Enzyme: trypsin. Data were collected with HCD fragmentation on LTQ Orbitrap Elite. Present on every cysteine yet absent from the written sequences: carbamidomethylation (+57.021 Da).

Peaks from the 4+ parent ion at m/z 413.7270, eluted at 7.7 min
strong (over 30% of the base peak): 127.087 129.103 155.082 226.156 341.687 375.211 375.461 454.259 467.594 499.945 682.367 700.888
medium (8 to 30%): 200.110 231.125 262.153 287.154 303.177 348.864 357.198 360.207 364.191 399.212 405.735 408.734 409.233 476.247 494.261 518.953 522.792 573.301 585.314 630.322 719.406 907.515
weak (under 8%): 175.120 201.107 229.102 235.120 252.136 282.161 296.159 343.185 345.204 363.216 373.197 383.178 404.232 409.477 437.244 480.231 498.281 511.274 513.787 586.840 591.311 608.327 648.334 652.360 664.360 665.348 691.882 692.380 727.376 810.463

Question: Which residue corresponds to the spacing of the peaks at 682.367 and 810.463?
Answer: Here the gap is 128.096, a match for lysine (K) with its residue mass of 128.095.

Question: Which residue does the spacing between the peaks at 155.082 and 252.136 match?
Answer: The residue mass of proline (P) is 97.053, which matches the gap of 97.054.

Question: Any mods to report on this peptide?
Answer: No, none.

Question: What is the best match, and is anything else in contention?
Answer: {"PGPPMKHPKPSVHSR": "99%"}

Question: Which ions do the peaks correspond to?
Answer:
- y1, 175.120
- y2, 262.153
- y3, 399.212
- y3²⁺, 200.110
- y4, 498.281
- y5, 585.314
- y6, 682.367
- y6²⁺, 341.687
- y7, 810.463
- y7²⁺, 405.735
- y8, 907.515
- y8²⁺, 454.259
- y8³⁺, 303.177
- y9²⁺, 522.792
- y9³⁺, 348.864
- y10²⁺, 586.840
- y11²⁺, 652.360
- y12²⁺, 700.888
- y12³⁺, 467.594
- y13³⁺, 499.945
- y13⁴⁺, 375.211
- y14³⁺, 518.953
- b2, 155.082
- b3, 252.136
- b5, 480.231
- b6, 608.327
- b7²⁺, 373.197
- y6-H2O, 664.360
- y9-H2O²⁺, 513.787
- y12-H2O²⁺, 691.882
- y12-NH3²⁺, 692.380
- b7-H2O, 727.376
- b7-H2O²⁺, 364.191
- a2, 127.087
- precursor-NH3⁴⁺, 409.477
- int(PM-CO), 201.107
- int(PK), 226.156
- int(PM), 229.102
- int(HP), 235.120
- int(PMK), 357.198
- int(KHP), 363.216
- int(GPPM), 383.178
- int(PMKH), 494.261
- int(PPMKH), 591.311
- int(PMKHPK), 719.406
- y13⁴⁺ iso1, 375.461